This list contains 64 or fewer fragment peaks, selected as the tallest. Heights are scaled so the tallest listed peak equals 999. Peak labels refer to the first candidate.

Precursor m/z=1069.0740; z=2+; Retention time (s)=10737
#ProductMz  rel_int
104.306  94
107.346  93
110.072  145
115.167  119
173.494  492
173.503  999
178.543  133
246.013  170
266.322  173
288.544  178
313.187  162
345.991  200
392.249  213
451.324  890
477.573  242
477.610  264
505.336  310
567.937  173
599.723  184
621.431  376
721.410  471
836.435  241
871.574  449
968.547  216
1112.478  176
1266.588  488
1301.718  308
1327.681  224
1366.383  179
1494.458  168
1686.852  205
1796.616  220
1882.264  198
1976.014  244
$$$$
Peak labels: 451.32 y1 +K[+304.2071], 621.43 y3 +AV, 871.57 y5 +HL, 1301.72 y8 +WED, 392.25 b1 +[+304.2071]-S, 505.34 b2 +L, 721.41 b4 +TN[+0.9840], 836.44 b5 +D, 1266.59 b8 +WED, 1686.85 b12, 110.07 immonium H
Putative peptide: [+304.2071]-SLTN[+0.9840]DWEDHLAVK[+304.2071] - 98%
Monoisotopic mass: 2136.1348 Da; Explained intensity: 44%; Bond coverage: 7 of 12; Protein match: Heat shock protein HSP 90-beta (Hsp90ab1, P11499); Organism: Mus musculus; Observed mass: 2136.133 Da

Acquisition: Organism of origin: Mus musculus. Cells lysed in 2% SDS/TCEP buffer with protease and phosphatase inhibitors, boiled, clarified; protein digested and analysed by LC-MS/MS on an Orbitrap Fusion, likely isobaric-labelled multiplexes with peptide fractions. The protease used was trypsin. How were the spectra acquired? On Orbitrap Fusion, using HCD.